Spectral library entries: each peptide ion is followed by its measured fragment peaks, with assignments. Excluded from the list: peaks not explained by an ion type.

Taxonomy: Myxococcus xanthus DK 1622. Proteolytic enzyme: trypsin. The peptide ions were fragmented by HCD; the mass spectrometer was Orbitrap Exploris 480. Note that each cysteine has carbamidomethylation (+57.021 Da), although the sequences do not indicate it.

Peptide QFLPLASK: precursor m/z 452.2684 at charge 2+
258.12[15] [b2-18]
258.16[29] [y5(2+)]
259.11[5] [b2-17]
282.18[12] [int PLA]
287.17[2] [y3-18]
305.18[27] [y3]
314.70[6] [y6(2+)]
369.21[7] [int PLAS]
371.21[16] [b3-18]
389.22[3] [b3]
418.27[11] [y4]
443.26[86] [prec-18(2+)]
469.24[2] [b4-17]
515.32[100] [y5]
581.35[11] [b5-18]
610.40[4] [y6-18]
628.40[29] [y6]
652.38[8] [b6-18]
739.41[4] [b7-18]
775.47[6] [y7]
Posterior probability: 0.99

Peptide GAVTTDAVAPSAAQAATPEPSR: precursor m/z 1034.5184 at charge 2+
288.12[2] [int TDA]
311.17[1] [b4-18]
318.13[3] [int TTD]
329.18[4] [b4]
359.20[6] [y3]
389.16[3] [int TTDA]
412.22[4] [b5-18]
430.23[1] [b5]
488.24[6] [y4]
527.24[4] [b6-18]
541.25[2] [y11-17(2+)]
545.25[3] [b6]
585.30[16] [y5]
598.28[10] [b7-18]
616.29[15] [b7]
641.82[2] [y13(2+)]
669.32[6] [y6-17]
677.33[3] [y14(2+)]
686.35[9] [y6]
697.35[8] [b8-18]
715.36[11] [b8]
757.37[4] [y7]
768.39[6] [b9-18]
786.40[10] [b9]
828.44[4] [y8]
956.47[3] [y9]
1025.49[1] [prec-18(2+)]
1027.51[5] [y10]
1041.51[1] [b12]
1098.55[2] [y11]
1185.56[3] [y12]
1264.60[3] [y13-18]
1282.64[100] [y13]
1335.65[1] [y14-18]
1336.62[2] [y14-17]
1353.68[61] [y14]
1452.75[16] [y15]
1523.78[7] [y16]
1638.80[5] [y17]
1639.81[5] [y17+i]
1739.84[3] [y18]
1840.89[1] [y19]
Posterior probability: 0.99